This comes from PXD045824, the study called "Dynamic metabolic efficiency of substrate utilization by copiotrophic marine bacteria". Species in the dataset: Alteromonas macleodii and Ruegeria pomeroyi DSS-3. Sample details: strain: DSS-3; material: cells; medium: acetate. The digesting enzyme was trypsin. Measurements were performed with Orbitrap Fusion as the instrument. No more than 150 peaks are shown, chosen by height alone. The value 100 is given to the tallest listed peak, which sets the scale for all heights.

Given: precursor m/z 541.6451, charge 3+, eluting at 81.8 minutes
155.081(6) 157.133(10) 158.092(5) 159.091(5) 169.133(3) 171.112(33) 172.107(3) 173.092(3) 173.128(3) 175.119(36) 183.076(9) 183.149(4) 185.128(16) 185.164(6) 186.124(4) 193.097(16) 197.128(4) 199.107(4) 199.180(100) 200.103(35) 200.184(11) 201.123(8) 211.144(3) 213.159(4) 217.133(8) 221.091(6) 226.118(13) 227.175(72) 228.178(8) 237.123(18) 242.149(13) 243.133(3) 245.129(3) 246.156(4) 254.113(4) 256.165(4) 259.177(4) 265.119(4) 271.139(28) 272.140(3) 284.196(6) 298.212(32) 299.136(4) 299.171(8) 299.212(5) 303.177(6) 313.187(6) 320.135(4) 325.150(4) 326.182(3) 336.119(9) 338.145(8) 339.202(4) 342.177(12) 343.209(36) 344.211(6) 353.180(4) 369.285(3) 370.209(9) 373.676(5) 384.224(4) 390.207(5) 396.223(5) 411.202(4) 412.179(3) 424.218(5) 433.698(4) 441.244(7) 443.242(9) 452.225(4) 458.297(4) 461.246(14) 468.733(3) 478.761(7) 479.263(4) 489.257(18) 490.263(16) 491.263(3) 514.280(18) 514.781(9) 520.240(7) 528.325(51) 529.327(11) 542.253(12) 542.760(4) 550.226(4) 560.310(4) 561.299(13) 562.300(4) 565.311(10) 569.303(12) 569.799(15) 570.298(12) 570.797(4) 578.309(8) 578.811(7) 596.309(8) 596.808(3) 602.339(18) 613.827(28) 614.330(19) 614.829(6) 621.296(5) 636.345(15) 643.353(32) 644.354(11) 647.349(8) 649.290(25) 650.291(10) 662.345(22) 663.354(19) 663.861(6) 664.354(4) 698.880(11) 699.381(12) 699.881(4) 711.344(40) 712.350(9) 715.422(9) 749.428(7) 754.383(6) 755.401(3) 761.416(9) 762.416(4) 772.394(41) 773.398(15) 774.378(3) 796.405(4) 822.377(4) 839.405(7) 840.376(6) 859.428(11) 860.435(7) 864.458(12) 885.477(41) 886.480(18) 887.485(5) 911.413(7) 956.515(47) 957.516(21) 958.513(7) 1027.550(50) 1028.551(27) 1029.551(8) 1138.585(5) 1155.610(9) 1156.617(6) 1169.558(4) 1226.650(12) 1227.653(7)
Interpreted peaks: 157.133 (internal LA-CO), 158.092 (y1-NH3), 171.112 (internal AV), 172.107 (y3++), 175.119 (y1), 185.128 (internal LA), 186.124 (internal GK), 199.180 (a2), 200.103 (internal AQ), 200.184 (a2 iso1), 227.175 (b2), 228.178 (b2 iso1), 242.149 (internal AVA), 243.133 (internal LE), 246.156 (y2), 256.165 (internal AAL), 271.139 (internal AQA), 272.140 (internal AQA iso1), 284.196 (internal LAV), 298.212 (b3), 299.171 (internal VAQ), 299.212 (b3 iso1), 326.182 (y3-NH3), 342.177 (internal AQAA), 343.209 (y3), 344.211 (y3 iso1), 370.209 (internal AVAQ), 384.224 (internal QAAL), 443.242 (y8++), 478.761 (y9++), 479.263 (y9++ iso1), 514.280 (y10++), 514.781 (y10++ iso1), 528.325 (y5), 529.327 (y5 iso1), 569.303 (y11-H2O++), 569.799 (y11-NH3++), 570.298 (y11-NH3++ iso1), 570.797 (y11-NH3++ iso2), 578.309 (y11++), 578.811 (y11++ iso1), 613.827 (y12++), 614.330 (y12++ iso1), 614.829 (y12++ iso2), 643.353 (y6), 644.354 (y6 iso1), 698.880 (y14++), 699.381 (y14++ iso1), 699.881 (y14++ iso2), 754.383 (y7-H2O), 772.394 (y7), 773.398 (y7 iso1), 885.477 (y8), 886.480 (y8 iso1), 887.485 (y8 iso2), 956.515 (y9), 957.516 (y9 iso1), 958.513 (y9 iso2), 1027.550 (y10), 1028.551 (y10 iso1), 1029.551 (y10 iso2), 1138.585 (y11-NH3), 1155.610 (y11), 1156.617 (y11 iso1), 1226.650 (y12), 1227.653 (y12 iso1)
Interpretation: LLAVAQAALEDGKPAR
Estimated confidence: 99%
PTMs: none
Formula: C71H123N21O22
Theoretical neutral mass: 1621.9152 Da
Precursor mass error: -1.0 ppm
Explained intensity: 64%
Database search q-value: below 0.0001
Organism: Ruegeria pomeroyi
Neutral mass: 1621.913 Da
Probably mixed in: EAHPDVPIVTASLDR, 3+, precursor 540.62. Ions: 338.145 (b3), 490.263 (y4), 550.226 (b5), 561.299 (y5), 649.290 (b6), 662.345 (y6), 761.416 (y7), 859.428 (b8)